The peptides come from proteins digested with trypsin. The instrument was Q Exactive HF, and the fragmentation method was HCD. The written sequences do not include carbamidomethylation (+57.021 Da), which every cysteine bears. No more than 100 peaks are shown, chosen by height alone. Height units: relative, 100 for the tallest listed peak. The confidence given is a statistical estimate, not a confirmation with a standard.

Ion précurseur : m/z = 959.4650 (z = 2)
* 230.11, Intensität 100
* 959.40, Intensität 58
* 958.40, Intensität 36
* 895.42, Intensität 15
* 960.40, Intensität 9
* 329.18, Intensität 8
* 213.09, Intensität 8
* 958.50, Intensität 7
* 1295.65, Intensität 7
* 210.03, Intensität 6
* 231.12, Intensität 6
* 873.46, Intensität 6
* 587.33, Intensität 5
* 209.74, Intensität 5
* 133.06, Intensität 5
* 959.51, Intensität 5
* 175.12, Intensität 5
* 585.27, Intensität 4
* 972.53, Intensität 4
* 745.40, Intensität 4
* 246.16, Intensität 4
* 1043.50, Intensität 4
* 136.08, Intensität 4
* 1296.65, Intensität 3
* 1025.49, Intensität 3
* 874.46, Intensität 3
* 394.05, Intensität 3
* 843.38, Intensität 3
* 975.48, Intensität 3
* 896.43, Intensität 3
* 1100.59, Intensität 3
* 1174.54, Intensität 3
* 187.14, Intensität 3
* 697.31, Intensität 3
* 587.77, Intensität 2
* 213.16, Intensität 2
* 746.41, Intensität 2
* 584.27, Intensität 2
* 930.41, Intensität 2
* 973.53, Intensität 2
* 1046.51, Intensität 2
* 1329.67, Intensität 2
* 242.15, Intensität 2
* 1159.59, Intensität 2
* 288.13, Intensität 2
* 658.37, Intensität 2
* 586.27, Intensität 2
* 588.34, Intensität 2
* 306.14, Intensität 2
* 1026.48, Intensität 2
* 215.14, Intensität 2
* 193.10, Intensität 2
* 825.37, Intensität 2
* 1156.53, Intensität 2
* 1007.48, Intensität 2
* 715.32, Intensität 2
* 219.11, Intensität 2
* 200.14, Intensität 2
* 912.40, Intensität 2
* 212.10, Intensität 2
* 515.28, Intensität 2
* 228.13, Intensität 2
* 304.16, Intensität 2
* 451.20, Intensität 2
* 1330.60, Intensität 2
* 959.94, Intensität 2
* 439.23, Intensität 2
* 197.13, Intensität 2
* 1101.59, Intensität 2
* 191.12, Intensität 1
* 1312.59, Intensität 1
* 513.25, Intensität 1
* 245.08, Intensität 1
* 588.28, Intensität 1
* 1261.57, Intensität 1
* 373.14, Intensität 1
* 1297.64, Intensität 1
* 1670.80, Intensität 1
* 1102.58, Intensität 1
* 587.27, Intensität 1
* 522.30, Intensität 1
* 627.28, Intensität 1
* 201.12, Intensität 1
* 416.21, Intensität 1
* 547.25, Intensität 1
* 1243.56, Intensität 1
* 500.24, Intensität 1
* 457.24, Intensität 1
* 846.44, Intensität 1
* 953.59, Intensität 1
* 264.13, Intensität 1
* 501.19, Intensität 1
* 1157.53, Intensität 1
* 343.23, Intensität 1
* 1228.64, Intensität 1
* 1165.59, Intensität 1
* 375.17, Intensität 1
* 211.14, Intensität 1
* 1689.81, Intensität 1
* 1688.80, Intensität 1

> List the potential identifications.
TIDEQGAQSLMSSIQVPN
How sure: confident

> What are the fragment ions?
- 133.06: y1
- 187.14: a2
- 197.13: b2-H2O
- 200.14: int(QV-CO)
- 201.12: int(SL)
- 212.10: y2-H2O
- 213.09: y2-NH3
- 215.14: b2
- 228.13: int(QV)
- 230.11: y2
- 231.12: y2 iso1
- 242.15: int(IQ)
- 245.08: int(DE)
- 329.18: y3
- 373.14: int(DEQ)
- 416.21: int(SSIQ)
- 439.23: y4-H2O
- 457.24: y4
- 697.31: b7-H2O
- 715.32: b7
- 825.37: b8-H2O
- 843.38: b8
- 912.40: b9-H2O
- 930.41: b9
- 1025.49: b10-H2O
- 1026.48: b10-H2O iso1
- 1043.50: b10
- 1156.53: b11-H2O
- 1157.53: b11-H2O iso1
- 1174.54: b11
- 1243.56: b12-H2O
- 1261.57: b12
- 1330.60: b13-H2O
- 1670.80: b16-H2O
- 1688.80: b16
- 1689.81: b16 iso1